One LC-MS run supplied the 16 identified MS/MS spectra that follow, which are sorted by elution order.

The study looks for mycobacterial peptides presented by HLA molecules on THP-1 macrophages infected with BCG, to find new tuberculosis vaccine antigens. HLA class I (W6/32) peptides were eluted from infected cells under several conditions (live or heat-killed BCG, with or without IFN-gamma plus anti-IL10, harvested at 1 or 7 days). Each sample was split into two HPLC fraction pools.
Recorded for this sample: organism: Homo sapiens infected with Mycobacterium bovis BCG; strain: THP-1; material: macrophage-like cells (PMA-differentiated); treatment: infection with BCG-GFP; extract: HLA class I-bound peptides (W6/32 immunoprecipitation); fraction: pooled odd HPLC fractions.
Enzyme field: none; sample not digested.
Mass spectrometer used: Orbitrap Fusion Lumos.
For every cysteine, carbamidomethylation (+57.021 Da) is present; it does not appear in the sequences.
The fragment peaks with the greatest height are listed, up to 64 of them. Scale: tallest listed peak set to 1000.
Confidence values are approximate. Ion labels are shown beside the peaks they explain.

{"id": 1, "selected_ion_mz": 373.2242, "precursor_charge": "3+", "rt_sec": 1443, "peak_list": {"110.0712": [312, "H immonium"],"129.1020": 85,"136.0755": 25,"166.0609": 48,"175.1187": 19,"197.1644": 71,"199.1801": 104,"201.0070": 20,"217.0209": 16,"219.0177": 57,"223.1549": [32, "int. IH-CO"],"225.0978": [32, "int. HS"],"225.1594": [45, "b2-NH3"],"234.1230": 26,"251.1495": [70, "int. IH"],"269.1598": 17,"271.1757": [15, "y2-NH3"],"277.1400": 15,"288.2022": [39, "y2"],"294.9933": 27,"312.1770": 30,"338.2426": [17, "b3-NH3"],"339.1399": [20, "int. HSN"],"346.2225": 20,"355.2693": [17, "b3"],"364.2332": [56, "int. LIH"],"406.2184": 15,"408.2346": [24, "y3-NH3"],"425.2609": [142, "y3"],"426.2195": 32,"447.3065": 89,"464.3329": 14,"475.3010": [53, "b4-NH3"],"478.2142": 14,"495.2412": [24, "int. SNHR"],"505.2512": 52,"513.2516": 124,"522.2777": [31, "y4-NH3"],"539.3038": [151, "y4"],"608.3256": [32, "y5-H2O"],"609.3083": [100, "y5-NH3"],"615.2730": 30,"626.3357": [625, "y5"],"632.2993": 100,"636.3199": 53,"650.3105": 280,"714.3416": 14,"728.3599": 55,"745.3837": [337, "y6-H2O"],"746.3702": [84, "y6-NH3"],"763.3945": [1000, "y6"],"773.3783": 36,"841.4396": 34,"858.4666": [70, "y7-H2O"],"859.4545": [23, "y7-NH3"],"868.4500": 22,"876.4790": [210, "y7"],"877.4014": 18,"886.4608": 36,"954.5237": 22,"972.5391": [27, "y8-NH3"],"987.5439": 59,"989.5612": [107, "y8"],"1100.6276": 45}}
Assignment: KLIHSNHRL (99%)
Formula: C49H84N18O12; Calculated mass: 1116.6516 Da; Precursor mass error: -0.7 ppm; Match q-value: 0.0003; Precursor neutral mass: 1116.651 Da

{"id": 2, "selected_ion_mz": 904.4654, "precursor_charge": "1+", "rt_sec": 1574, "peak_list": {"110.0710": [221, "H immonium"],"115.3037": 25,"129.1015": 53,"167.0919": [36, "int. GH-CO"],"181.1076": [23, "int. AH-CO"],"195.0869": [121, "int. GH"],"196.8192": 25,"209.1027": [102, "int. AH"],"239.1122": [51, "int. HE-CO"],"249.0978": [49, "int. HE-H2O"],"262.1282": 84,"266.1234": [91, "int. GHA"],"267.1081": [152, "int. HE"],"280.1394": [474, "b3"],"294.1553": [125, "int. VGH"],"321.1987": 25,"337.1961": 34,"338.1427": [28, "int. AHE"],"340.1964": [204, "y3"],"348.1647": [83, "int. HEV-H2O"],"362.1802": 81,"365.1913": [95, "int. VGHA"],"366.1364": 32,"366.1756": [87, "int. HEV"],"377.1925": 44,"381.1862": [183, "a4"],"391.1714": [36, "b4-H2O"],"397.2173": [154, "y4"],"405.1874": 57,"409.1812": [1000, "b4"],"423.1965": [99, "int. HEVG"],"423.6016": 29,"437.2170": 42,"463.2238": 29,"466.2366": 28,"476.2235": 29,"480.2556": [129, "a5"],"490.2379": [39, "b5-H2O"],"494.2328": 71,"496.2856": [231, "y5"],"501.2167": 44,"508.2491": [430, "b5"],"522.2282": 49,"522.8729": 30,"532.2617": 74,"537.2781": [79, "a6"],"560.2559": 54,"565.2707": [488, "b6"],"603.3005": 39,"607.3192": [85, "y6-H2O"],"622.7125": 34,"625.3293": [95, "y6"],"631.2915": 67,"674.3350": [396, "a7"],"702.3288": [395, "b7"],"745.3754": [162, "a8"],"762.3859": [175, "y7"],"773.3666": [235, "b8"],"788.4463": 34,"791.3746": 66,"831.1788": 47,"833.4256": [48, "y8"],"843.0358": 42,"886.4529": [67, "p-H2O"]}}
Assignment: AAHEVGHAL (99%)
Formula: C39H61N13O12; Calculated mass: 903.4563 Da; Precursor mass error: +2.1 ppm; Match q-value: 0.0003; Precursor neutral mass: 903.458 Da

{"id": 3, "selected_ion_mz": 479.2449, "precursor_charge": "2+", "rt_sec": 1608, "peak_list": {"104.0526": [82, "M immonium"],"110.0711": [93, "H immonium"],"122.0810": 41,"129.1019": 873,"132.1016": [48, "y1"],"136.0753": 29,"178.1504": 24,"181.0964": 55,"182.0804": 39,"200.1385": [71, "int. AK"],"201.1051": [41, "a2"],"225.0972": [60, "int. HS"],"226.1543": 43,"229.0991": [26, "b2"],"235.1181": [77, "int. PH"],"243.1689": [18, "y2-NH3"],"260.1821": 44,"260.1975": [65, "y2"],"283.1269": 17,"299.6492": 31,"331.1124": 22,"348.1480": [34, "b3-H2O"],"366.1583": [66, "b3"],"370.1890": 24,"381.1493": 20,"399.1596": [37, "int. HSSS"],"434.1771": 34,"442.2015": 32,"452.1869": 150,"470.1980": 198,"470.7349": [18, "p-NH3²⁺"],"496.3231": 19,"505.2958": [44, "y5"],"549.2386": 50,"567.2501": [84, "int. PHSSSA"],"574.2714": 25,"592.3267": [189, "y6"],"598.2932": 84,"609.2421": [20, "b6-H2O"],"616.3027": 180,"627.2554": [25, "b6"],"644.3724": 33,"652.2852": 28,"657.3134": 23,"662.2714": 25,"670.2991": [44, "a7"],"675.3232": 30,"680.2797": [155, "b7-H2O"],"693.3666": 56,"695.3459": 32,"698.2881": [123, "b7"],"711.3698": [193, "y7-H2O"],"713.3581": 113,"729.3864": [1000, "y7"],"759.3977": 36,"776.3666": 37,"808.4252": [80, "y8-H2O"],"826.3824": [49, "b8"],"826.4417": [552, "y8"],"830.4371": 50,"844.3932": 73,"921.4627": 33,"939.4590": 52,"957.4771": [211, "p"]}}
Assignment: MPHSSSAKL (99%)
Formula: C40H68N12O13S; Calculated mass: 956.4750 Da; Precursor mass error: +0.3 ppm; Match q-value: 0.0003; Precursor neutral mass: 956.475 Da

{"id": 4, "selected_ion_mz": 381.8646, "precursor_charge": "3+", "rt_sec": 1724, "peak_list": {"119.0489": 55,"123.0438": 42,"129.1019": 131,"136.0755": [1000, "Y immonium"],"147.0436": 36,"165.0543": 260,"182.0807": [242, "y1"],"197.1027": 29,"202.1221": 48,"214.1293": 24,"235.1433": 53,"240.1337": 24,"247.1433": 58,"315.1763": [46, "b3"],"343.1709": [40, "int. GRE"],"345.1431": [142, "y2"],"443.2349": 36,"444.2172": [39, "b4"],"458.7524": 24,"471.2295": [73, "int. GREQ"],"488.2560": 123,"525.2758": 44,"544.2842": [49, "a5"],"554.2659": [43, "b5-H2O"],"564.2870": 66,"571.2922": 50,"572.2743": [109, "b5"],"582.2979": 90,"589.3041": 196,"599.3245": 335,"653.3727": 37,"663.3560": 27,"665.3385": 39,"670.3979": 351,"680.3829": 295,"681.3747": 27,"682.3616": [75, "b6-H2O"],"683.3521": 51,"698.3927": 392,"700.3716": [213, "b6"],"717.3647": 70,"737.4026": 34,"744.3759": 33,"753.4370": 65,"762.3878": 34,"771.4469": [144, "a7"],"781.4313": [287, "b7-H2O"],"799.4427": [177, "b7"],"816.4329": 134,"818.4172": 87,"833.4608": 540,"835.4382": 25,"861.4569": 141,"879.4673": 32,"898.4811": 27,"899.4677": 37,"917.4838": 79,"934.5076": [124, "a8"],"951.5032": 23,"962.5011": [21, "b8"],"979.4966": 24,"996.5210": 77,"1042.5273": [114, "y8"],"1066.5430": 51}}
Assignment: TGREQKVYY (99%)
Formula: C51H78N14O16; Calculated mass: 1142.5720 Da; Precursor mass error: -0.0 ppm; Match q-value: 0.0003; Precursor neutral mass: 1142.572 Da

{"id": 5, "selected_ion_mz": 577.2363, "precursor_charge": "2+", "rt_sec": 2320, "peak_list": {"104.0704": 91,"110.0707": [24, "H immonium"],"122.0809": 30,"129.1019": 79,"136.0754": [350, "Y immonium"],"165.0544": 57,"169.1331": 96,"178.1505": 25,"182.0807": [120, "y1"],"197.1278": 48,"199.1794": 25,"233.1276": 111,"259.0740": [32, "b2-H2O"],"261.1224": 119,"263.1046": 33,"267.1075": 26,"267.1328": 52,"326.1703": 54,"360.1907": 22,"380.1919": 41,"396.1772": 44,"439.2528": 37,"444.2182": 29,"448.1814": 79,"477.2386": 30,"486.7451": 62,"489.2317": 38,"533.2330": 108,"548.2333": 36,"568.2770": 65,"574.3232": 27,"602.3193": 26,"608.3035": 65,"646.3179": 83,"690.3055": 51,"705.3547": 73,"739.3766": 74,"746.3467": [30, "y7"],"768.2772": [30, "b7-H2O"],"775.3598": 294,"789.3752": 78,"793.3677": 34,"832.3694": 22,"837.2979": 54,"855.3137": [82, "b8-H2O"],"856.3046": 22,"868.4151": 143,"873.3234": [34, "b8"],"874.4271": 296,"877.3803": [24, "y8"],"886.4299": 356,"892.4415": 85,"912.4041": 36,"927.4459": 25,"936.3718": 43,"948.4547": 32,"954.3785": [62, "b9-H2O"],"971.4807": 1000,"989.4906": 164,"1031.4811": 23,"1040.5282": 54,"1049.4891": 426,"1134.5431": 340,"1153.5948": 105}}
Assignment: EM(ox)MPHSGSVY (85%); or something else (15%)
Formula: C48H72N12O17S2; Calculated mass: 1152.4580 Da; Precursor mass error: +0.1 ppm; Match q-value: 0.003; Precursor neutral mass: 1152.458 Da

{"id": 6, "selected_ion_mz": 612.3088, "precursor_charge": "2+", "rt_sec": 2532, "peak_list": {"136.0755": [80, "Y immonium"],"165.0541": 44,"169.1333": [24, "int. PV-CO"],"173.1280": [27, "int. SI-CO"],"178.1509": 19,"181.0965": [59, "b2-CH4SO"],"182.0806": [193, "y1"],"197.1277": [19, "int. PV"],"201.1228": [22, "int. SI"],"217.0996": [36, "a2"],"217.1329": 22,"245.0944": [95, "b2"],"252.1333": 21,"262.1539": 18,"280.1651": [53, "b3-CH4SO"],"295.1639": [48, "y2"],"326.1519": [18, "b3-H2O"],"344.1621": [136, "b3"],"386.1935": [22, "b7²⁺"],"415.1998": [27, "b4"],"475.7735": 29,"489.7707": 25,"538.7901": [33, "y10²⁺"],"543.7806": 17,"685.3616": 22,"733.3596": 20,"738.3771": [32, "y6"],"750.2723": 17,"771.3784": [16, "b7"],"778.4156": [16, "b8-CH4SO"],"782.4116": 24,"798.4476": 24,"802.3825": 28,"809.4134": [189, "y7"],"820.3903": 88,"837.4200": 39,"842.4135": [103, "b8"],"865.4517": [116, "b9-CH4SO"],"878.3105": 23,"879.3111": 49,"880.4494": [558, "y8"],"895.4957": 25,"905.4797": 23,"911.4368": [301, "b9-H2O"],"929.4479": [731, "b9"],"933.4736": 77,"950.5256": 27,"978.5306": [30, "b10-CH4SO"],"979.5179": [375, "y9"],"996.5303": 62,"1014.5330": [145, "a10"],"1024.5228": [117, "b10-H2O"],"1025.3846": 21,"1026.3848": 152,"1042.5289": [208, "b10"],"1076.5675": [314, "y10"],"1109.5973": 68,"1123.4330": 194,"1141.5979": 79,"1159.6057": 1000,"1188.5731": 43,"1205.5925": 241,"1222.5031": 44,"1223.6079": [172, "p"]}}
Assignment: M(ox)PVAAREASIY (99%)
Formula: C53H86N14O17S; Calculated mass: 1222.6016 Da; Precursor mass error: +1.2 ppm; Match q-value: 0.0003; Precursor neutral mass: 1222.603 Da

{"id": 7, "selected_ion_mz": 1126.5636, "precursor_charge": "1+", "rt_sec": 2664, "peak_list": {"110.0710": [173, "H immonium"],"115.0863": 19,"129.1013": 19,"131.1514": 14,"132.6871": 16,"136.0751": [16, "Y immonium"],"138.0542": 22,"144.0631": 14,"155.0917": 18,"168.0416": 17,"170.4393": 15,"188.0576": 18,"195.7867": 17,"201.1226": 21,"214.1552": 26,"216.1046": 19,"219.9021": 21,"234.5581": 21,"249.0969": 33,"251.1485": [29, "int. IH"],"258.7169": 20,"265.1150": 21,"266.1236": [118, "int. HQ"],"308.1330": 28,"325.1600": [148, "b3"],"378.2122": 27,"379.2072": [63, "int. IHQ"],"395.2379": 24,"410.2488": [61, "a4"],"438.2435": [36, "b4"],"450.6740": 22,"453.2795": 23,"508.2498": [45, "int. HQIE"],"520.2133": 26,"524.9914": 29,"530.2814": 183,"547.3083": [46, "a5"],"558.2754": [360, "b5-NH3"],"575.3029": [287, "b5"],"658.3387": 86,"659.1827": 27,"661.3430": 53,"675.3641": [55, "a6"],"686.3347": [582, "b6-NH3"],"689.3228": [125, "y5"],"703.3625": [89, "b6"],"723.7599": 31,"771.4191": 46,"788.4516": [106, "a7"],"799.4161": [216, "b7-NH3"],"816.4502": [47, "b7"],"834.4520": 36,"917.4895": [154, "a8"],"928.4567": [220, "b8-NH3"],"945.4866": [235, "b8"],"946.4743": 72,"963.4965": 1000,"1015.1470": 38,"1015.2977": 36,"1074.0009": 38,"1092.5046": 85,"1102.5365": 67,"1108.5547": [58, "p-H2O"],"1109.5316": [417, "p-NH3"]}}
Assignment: (pyro)-QGRIHQIEY (99%)
Formula: C50H75N15O15; Calculated mass: 1125.5567 Da; Precursor mass error: -0.3 ppm; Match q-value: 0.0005; Precursor neutral mass: 1125.556 Da

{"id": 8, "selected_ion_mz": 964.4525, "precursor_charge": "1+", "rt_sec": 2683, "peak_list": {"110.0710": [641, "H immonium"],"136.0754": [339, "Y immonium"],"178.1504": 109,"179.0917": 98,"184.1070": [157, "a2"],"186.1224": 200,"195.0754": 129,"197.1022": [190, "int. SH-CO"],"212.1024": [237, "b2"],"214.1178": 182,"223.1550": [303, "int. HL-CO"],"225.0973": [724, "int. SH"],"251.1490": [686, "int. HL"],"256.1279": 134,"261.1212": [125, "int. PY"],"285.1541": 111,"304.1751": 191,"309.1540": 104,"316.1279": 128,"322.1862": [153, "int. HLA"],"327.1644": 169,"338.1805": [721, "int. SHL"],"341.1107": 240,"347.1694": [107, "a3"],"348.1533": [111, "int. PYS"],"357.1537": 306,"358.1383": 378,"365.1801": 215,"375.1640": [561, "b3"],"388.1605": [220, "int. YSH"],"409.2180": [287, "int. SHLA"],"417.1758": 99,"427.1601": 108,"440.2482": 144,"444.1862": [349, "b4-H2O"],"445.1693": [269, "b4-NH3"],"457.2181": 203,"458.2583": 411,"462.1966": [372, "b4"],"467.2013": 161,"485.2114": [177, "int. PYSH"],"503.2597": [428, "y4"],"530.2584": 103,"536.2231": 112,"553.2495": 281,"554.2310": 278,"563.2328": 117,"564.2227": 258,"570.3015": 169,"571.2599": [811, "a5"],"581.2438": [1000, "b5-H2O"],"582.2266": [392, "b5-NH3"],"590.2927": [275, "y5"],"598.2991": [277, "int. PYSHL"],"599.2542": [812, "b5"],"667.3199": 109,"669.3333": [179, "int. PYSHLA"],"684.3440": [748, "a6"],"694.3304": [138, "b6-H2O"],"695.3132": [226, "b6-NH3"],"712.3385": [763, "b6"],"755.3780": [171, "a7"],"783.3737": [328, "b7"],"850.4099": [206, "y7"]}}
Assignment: NPYSHLAY (99%)
Formula: C45H61N11O13; Calculated mass: 963.4450 Da; Precursor mass error: +0.2 ppm; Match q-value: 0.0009; Precursor neutral mass: 963.445 Da

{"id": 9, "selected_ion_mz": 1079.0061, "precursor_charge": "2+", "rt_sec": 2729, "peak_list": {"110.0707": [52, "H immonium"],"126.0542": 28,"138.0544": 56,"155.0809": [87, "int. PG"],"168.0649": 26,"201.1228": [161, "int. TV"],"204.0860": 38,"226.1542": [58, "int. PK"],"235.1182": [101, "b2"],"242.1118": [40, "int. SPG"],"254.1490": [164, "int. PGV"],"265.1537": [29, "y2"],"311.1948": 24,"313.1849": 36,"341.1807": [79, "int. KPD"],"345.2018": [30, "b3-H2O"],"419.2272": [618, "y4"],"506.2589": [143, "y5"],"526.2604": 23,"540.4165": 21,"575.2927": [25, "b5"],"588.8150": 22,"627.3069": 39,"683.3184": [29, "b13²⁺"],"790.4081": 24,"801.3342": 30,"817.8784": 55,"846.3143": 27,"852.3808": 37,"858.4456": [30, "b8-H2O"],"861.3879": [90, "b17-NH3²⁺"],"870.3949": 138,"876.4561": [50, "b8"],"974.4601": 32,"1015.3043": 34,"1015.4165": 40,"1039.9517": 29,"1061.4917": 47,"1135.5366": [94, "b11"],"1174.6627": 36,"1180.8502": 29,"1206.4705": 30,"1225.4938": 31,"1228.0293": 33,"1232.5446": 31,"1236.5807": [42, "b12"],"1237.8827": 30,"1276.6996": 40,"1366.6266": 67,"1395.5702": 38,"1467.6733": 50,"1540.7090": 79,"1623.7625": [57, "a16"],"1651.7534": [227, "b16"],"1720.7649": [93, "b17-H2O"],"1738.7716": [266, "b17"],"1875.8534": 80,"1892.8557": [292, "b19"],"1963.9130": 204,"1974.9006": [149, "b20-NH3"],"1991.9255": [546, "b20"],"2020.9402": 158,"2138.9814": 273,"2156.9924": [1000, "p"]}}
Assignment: HPKPDTTVSGDTETGQSPGVF (99%)
Formula: C92H141N25O35; Calculated mass: 2156.0022 Da; Precursor mass error: -2.1 ppm; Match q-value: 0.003; Precursor neutral mass: 2155.998 Da

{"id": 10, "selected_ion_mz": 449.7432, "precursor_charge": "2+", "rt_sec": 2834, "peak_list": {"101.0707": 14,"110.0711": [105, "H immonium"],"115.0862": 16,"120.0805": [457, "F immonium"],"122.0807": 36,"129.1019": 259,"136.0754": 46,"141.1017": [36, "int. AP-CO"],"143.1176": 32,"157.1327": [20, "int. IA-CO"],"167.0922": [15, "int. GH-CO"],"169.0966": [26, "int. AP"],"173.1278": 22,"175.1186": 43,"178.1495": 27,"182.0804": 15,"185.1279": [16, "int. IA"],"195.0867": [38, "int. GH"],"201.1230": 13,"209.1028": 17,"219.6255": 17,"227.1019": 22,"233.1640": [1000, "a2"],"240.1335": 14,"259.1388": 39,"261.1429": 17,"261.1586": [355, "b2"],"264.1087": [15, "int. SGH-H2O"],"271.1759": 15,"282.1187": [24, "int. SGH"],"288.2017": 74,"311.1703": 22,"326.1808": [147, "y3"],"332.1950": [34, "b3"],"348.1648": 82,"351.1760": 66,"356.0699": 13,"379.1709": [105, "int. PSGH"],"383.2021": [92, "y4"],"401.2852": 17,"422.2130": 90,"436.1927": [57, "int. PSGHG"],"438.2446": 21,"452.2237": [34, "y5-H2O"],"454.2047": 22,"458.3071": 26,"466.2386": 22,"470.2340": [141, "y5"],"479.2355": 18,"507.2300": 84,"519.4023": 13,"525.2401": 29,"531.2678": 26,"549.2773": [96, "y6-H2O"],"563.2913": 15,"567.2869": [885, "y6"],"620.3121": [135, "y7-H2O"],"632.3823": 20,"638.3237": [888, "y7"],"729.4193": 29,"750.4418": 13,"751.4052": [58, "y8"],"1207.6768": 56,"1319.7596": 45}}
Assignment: FIAPSGHGL (99%)
Formula: C42H63N11O11; Calculated mass: 897.4709 Da; Precursor mass error: +1.1 ppm; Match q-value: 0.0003; Precursor neutral mass: 897.472 Da

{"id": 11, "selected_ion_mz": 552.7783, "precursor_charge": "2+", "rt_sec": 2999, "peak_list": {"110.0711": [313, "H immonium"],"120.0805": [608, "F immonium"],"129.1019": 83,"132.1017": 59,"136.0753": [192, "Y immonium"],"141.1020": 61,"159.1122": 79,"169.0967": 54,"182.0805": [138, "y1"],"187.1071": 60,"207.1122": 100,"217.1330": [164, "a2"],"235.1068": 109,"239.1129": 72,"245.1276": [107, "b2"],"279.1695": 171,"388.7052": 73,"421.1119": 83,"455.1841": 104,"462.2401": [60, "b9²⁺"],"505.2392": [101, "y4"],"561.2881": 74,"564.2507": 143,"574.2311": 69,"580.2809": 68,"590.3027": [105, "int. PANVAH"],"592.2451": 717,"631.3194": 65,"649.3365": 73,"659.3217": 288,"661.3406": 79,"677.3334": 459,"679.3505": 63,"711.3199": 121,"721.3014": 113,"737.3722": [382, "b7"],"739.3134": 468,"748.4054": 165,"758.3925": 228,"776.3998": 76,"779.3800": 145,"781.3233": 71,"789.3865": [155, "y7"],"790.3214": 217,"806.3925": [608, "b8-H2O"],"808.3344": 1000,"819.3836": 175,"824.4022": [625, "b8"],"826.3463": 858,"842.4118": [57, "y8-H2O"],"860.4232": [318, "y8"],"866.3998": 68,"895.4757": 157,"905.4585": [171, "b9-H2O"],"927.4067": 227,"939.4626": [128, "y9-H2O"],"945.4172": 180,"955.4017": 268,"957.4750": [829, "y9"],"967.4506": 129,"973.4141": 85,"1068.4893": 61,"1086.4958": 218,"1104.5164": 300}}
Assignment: FPANVAHSVY (99%)
Formula: C52H73N13O14; Calculated mass: 1103.5400 Da; Precursor mass error: +1.9 ppm; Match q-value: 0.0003; Precursor neutral mass: 1103.542 Da

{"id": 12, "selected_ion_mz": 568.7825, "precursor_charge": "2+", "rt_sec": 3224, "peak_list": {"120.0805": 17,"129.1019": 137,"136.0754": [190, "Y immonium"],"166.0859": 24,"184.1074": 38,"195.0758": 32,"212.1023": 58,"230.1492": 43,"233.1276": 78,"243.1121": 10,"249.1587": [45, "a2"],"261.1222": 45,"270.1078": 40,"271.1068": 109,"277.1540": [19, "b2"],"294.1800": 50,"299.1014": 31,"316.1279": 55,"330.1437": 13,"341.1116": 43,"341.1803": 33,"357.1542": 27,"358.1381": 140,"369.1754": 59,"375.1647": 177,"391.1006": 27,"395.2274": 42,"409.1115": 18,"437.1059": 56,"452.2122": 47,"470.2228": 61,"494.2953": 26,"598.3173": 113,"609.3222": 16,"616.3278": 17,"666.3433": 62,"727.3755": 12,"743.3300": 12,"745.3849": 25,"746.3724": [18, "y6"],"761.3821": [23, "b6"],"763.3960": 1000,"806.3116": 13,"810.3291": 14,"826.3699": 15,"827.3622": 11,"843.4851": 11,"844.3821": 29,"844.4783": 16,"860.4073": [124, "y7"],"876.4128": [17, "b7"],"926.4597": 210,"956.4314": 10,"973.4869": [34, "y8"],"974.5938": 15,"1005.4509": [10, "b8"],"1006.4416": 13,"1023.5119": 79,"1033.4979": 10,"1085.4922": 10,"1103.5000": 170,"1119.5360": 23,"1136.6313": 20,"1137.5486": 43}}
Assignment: YLNDRVDEL (90%)
Formula: C49H77N13O18; Calculated mass: 1135.5510 Da; Precursor mass error: -0.4 ppm; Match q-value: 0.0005; Precursor neutral mass: 1135.550 Da

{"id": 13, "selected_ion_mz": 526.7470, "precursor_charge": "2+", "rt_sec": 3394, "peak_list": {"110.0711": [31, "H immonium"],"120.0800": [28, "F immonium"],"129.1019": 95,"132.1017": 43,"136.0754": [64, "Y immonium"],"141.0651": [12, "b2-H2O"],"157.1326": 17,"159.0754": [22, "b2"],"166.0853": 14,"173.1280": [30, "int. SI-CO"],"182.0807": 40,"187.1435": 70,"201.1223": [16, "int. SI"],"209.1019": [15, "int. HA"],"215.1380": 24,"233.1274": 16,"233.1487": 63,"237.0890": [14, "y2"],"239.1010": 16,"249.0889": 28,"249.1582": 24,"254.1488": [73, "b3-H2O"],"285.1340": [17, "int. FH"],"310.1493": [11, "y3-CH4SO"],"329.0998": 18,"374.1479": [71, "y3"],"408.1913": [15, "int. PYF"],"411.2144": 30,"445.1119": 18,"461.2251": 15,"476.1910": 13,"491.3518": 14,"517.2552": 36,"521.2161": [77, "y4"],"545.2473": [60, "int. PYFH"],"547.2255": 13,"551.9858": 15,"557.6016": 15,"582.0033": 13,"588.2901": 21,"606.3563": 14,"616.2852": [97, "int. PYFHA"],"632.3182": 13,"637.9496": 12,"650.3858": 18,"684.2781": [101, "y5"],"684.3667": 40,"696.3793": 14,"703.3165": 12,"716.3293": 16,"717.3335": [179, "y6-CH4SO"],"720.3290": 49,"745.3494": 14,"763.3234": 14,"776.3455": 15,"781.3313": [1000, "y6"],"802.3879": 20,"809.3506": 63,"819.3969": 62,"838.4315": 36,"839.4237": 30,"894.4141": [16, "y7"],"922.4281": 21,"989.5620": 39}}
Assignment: ASIPYFHAM(ox) (99%)
Formula: C49H69N11O13S; Calculated mass: 1051.4797 Da; Precursor mass error: -0.2 ppm; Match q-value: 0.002; Precursor neutral mass: 1051.479 Da

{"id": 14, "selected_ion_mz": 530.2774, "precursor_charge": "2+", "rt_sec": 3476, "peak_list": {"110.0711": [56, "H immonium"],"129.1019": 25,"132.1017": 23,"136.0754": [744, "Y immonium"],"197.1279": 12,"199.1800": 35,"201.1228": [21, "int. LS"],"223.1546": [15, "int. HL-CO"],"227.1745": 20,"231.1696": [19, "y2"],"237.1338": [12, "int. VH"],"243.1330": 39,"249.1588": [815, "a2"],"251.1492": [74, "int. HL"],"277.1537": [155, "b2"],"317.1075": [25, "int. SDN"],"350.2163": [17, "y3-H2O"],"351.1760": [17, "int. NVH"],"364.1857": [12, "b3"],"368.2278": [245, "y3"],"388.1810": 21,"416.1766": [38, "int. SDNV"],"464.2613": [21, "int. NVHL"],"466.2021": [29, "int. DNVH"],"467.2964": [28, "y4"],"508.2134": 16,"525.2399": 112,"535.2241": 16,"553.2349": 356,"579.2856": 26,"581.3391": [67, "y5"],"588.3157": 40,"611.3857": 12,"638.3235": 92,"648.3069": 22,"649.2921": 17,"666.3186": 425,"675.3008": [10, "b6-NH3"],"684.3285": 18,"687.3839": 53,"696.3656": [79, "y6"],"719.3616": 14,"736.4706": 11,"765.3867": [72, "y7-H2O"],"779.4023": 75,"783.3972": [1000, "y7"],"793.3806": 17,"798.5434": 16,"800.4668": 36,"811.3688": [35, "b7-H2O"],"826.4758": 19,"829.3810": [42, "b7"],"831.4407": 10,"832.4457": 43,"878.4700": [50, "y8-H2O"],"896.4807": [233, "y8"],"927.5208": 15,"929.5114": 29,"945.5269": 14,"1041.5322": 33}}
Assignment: YLSDNVHLV (99%)
Formula: C48H74N12O15; Calculated mass: 1058.5397 Da; Precursor mass error: +0.6 ppm; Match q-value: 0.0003; Precursor neutral mass: 1058.540 Da

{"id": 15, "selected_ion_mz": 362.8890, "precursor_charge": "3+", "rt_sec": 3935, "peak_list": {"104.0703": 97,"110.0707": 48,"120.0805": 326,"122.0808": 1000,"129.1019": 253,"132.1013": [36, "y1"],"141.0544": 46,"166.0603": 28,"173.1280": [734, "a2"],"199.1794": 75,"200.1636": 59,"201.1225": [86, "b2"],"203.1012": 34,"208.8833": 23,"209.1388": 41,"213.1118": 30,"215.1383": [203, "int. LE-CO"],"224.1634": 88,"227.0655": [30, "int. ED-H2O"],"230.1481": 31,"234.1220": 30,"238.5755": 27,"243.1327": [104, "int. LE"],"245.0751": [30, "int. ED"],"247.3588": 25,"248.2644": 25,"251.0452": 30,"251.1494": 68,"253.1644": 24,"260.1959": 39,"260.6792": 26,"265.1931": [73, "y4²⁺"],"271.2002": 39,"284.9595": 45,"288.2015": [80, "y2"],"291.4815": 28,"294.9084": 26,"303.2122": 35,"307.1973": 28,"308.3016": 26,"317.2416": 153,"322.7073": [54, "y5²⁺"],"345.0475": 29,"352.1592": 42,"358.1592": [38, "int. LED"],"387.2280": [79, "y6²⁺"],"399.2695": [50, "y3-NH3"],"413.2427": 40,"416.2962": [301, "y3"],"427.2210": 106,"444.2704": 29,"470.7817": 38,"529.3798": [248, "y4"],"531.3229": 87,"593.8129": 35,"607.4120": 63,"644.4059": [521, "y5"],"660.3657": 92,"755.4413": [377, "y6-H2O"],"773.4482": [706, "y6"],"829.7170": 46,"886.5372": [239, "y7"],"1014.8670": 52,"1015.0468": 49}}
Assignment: SLLEDIKRL (99%)
Formula: C48H87N13O15; Calculated mass: 1085.6445 Da; Precursor mass error: +0.7 ppm; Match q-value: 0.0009; Precursor neutral mass: 1085.645 Da

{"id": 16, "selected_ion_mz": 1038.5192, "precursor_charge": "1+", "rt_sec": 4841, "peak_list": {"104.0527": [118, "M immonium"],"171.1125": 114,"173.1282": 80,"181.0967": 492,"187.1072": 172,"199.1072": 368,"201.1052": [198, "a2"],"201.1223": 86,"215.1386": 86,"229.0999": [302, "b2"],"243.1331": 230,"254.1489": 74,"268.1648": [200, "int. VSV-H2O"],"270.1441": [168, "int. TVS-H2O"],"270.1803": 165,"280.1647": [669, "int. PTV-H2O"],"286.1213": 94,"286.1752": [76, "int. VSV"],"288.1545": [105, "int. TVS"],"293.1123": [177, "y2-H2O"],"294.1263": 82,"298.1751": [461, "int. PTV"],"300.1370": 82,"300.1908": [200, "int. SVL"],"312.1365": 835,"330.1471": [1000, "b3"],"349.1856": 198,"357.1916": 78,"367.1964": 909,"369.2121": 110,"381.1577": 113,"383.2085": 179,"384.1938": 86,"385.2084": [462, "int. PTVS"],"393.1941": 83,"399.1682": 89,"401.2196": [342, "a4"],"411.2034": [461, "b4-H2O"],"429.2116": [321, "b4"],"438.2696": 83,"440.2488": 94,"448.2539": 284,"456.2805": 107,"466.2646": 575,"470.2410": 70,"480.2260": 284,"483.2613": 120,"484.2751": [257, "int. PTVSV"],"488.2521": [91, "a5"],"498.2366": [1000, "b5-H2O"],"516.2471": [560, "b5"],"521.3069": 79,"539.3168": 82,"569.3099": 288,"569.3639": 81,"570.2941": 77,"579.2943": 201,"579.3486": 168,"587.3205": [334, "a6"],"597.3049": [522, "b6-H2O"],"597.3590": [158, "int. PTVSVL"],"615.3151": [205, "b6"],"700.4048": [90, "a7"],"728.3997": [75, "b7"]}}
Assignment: MPTVSVLEY (99%)
Formula: C47H75N9O15S; Calculated mass: 1037.5103 Da; Precursor mass error: +1.5 ppm; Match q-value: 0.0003; Precursor neutral mass: 1037.512 Da